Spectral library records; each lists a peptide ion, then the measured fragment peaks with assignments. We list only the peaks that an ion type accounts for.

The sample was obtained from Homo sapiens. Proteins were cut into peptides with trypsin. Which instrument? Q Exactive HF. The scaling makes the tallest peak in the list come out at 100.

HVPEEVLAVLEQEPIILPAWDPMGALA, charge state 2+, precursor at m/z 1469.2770
'159.092': 6 [imm W]
'209.140': 13 [a2]
'237.135': 18 [b2]
'260.108': 4 [MGA internal]
'286.122': 26 [PMG internal]
'324.227': 15 [PII internal]
'355.177': 13 [PAW internal]
'356.146': 15 [PEE internal]
'357.159': 59 [PMGA internal]
'401.149': 5 [DPMG internal]
'437.312': 6 [PIIL internal]
'455.214': 23 [VPEE internal]
'470.205': 71 [PAWD internal]
'559.291': 100 [y6]
'568.299': 13 [PEEVL internal]
'592.275': 5 [b5]
'639.331': 21 [PEEVLA internal]
'674.316': 7 [y7]
'691.339': 8 [b6]
'698.295': 8 [PAWDPM internal]
'804.421': 16 [b7]
'842.393': 4 [y8-H2O]
'847.463': 4 [a8]
'875.464': 32 [b8]
'974.528': 50 [b9]
'1028.486': 47 [y10]
'1087.607': 19 [b10]
'1216.645': 8 [b11]
'1344.713': 14 [b12]
'1473.760': 27 [b13]
'1474.775': 29 [b13 M+1]
'1683.899': 7 [b15]
'1796.961': 6 [b16]
'1910.056': 8 [b17]
Match probability: 99%

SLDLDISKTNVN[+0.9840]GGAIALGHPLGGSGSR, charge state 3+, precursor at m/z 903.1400
'110.072': 22 [imm H]
'173.129': 28 [a2]
'175.119': 9 [y1]
'195.086': 5 [GH internal]
'201.123': 19 [b2]
'216.099': 5 [TN internal]
'223.108': 6 [y5-H2O²⁺]
'301.113': 4 [N[+0.9840]GGA internal]
'316.150': 36 [b3]
'319.172': 4 [y3]
'344.144': 6 [DLD internal]
'434.225': 5 [y9²⁺]
'520.249': 8 [y6]
'544.260': 18 [b5]
'554.799': 8 [y12²⁺]
'633.334': 5 [y7]
'703.879': 9 [y16²⁺]
'730.383': 100 [y8]
'761.390': 21 [y17²⁺]
'798.093': 5 [y25³⁺]
'867.443': 18 [y9]
'918.471': 4 [y20²⁺]
'924.463': 43 [y10]
'989.520': 4 [b20²⁺]
'1026.027': 21 [y22²⁺]
'1037.540': 17 [y11]
'1087.569': 19 [b10]
'1108.585': 28 [y12]
'1186.624': 6 [b11]
'1406.743': 14 [y16]
'1521.760': 7 [y17]
Match probability: 99%

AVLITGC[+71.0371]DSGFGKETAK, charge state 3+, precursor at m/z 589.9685
'102.056': 6 [imm E]
'120.081': 14 [imm F]
'129.102': 100 [y1-H2O]
'130.087': 6 [y1-NH3]
'143.118': 74 [a2]
'147.113': 16 [y1]
'171.113': 60 [b2]
'201.123': 36 [y2-NH3]
'218.151': 5 [y2]
'284.198': 30 [b3]
'319.197': 16 [y3]
'390.719': 4 [y7²⁺]
'430.233': 4 [y4-H2O]
'448.241': 6 [y4]
'462.740': 4 [y9²⁺]
'607.280': 6 [y11²⁺]
'633.362': 14 [y6]
'635.786': 25 [y12²⁺]
'677.303': 6 [y13-H2O²⁺]
'686.315': 47 [y13²⁺]
'780.429': 5 [y7]
'799.402': 5 [y15²⁺]
'837.447': 19 [y8]
'924.472': 19 [y9]
'1039.505': 20 [y10]
'1270.567': 6 [y12]
'1371.630': 7 [y13]
Match probability: 90%